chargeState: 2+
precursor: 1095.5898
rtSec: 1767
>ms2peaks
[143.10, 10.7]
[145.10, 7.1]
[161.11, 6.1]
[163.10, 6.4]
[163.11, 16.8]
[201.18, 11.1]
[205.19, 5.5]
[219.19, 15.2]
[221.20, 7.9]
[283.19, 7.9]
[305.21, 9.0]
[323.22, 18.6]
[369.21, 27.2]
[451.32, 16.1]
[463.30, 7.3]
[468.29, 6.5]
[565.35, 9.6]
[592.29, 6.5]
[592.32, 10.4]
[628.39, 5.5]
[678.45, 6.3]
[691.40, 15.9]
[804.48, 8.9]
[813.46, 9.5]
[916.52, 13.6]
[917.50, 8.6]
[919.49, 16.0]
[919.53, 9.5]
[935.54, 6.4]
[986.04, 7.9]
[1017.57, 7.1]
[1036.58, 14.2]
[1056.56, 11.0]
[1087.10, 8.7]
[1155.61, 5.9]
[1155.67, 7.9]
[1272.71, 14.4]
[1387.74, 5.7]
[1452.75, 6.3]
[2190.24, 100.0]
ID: [+304.2054]-SAEVINHVTQELGGK[+304.2054]
Est. probability: 0.99
Lower-ranked matches: none
Molecular formula: C81[13C]14H160N26[15N]2O30
Explained intensity: 48%
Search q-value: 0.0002
Protein match: Lactoylglutathione lyase (Ahy_A04g021207, A0A445DJL0)
Residues: 234-248
Precursor neutral mass: 2189.165 Da
Stretches of unproven order: S1-A2, H7-V8, Q10-E11
Peaks accounted for: 305.21 = whole tag; 451.32 = y1; 463.30 = b2; 565.35 = y3; 592.32 = b3; 678.45 = y4; 691.40 = b4; 804.48 = b5; 813.46 = b12²⁺; 935.54 = y6; 1036.58 = y7; 1087.10 = precursor-NH3²⁺; 1272.71 = y9; 2190.24 = precursor

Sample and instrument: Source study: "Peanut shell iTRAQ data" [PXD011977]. The sample under study is from Arachis hypogaea. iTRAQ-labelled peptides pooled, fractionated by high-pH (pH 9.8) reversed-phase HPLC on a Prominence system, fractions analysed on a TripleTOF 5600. Sample details: run type: fraction series; material: shell; extract: high-pH reversed-phase peptide fraction; itraq channels: mixed treatment conditions. Peptides were generated by digestion with trypsin. Acquisition was done on TripleTOF 5600.